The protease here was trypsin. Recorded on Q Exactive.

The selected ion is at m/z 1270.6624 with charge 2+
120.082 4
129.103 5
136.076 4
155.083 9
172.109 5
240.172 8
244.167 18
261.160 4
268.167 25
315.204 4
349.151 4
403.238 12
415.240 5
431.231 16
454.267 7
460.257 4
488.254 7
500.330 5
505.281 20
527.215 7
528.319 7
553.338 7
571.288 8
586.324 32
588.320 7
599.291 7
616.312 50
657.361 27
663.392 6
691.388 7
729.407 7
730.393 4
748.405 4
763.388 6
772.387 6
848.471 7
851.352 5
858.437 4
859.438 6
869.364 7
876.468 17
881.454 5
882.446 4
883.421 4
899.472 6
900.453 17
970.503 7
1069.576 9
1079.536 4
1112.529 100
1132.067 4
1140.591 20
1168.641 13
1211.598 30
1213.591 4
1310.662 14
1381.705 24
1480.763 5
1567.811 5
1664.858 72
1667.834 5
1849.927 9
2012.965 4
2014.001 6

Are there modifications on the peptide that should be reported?
No, none to report.

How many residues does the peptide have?
Residues: 25.

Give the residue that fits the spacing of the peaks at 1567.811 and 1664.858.
Delta = 97.047; match: proline (P) (residue mass 97.053).

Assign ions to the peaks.
Imm-F at 120.082; y1-H2O at 129.103; Imm-Y at 136.076; internal PG at 155.083; y2 at 244.167; b2 at 261.160; internal PGL at 268.167; y3 at 315.204; internal YGQ at 349.151; b4 at 415.240; internal PGLY at 431.231; internal PSVAV at 454.267; internal PGLYG at 488.254; a5 at 500.330; internal PDQDA at 527.215; b5 at 528.319; internal PSVAVV at 553.338; y6 at 586.324; internal PGLYGQ at 616.312; y7 at 657.361; a6 at 663.392; b6 at 691.388; b7-H2O at 730.393; b7 at 748.405; y8 at 772.387; a8 at 848.471; b8-NH3 at 859.438; b8 at 876.468; y9-H2O at 882.446; y9-NH3 at 883.421; y9 at 900.453; y11 at 1112.529; y23-NH3++ at 1132.067; y23++ at 1140.591; y12 at 1211.598; y13 at 1310.662; y14 at 1381.705; y15 at 1480.763; y16 at 1567.811; y17 at 1664.858; y19 at 1849.927; y20 at 2012.965

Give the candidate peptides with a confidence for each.
LFPGLYGQPSVAVVPDQDAPSSAPK (99%)

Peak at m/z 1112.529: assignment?
m/z 1112.529 is y11: the last 11 residues (PDQDAPSSAPK), charge 1+.

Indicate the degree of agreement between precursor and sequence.
Theoretical m/z 1270.6552; mass error +5.7 ppm.

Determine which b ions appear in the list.
b2, b4, b5, b6, b7 and b8.